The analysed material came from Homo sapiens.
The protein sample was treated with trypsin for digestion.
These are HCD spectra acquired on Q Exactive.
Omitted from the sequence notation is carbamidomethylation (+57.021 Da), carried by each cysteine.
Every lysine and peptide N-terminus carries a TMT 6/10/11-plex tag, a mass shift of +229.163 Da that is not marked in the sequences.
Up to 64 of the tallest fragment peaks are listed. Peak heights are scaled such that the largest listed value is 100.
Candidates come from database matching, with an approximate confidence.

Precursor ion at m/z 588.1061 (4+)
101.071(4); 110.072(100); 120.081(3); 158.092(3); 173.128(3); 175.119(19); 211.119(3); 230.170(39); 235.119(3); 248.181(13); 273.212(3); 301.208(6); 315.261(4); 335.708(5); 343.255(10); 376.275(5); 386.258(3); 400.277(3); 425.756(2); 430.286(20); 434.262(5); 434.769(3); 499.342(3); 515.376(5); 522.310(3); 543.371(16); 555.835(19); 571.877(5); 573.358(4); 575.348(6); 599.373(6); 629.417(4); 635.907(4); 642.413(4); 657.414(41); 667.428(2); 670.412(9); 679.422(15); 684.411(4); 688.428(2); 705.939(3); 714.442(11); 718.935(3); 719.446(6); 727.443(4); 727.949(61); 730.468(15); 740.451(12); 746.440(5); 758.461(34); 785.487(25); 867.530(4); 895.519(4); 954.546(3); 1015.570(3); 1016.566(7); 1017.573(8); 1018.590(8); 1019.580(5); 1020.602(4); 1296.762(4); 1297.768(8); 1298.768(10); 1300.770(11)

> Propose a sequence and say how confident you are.
LSINTHPSQKPLSITVR
Reliability: 99%

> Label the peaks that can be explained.
imm Q = 101.07 | imm H = 110.07 | y1-NH3 = 158.09 | y1 = 175.12 | tag ion = 230.17 | int. HP = 235.12 | a1 = 315.26 | b1 = 343.26 | b2 = 430.29 | a3 = 515.38 | b10+++ = 522.31 | b3 = 543.37 | y8++ = 571.88 | int. SQK = 573.36 | y5 = 575.35 | a4 = 629.42 | y9++ = 635.91 | b4 = 657.41 | int. PSQK = 670.41 | y10++ = 679.42 | y11++ = 727.95 | a5 = 730.47 | b5-H2O = 740.45 | b5 = 758.46 | y7 = 785.49 | a6 = 867.53 | b6 = 895.52

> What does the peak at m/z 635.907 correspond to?
mz=635.907; ion=y9++; description=the last 9 residues (QKPLSITVR), charge 2+

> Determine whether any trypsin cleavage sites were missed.
It has none.